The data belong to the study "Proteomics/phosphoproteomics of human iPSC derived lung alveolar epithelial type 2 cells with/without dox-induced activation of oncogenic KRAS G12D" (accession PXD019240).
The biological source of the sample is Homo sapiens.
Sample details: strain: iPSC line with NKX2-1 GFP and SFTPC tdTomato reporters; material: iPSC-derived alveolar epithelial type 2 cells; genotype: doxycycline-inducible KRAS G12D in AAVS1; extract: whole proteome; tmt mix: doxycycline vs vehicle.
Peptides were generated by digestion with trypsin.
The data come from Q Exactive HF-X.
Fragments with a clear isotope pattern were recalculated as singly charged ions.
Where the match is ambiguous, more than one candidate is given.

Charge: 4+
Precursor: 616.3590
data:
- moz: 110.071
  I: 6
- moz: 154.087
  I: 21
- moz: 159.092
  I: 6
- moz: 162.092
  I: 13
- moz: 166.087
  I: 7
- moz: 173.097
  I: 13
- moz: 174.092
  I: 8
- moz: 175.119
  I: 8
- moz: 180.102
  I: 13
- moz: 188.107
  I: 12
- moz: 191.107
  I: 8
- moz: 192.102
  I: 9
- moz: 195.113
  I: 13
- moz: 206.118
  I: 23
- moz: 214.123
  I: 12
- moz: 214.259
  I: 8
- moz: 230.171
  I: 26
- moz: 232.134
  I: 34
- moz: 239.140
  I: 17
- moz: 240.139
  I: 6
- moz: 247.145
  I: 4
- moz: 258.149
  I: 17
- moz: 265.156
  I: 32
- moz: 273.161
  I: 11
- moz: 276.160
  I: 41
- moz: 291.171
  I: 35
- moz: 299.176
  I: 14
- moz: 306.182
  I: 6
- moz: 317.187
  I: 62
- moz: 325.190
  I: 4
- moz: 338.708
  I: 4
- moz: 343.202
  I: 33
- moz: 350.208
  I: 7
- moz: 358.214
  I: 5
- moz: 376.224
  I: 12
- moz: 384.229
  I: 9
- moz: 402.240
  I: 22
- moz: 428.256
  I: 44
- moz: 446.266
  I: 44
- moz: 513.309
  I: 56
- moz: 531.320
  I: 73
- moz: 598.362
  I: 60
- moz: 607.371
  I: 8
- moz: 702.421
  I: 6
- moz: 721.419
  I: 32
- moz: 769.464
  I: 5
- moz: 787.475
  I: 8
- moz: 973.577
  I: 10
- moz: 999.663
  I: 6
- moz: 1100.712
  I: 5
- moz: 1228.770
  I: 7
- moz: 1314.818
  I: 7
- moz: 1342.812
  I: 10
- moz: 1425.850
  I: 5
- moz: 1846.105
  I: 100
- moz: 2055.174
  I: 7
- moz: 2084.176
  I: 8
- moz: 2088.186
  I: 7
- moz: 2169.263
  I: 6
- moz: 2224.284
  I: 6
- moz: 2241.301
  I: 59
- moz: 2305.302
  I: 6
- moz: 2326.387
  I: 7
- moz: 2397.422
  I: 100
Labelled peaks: y1 (175.119) | y6 (973.577) | b5 (999.663) | b6 (1100.712) | b7 (1228.770) | b8 (1342.812) | b9-64 (1425.850) | a8 (1314.818) | W immonium (159.092) | cleaved tag (230.171)
Putative peptide: [+229.1629]-LGLK[+229.1629]ETQNM[+15.9949]AWSK[+229.1629]PR (good, 90%)
Modified residues: a TMT 6/10/11-plex tag on the N-terminus, a TMT 6/10/11-plex tag on K4, oxidation on M9 and a TMT 6/10/11-plex tag on K13
Formula: C101[13C]12H187N26[15N]3O29S
Theoretical neutral mass: 2461.4084 Da
Precursor error: -0.6 ppm
Explained intensity: 7%
Cleavages seen: 6 of 14
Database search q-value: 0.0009
Source protein: Mitochondrial import inner membrane translocase subunit Tim23 (TIMM23, O14925)
Position in protein: 98-112
Organism: Homo sapiens
Stretches of unproven order: L1-E5, A10-P14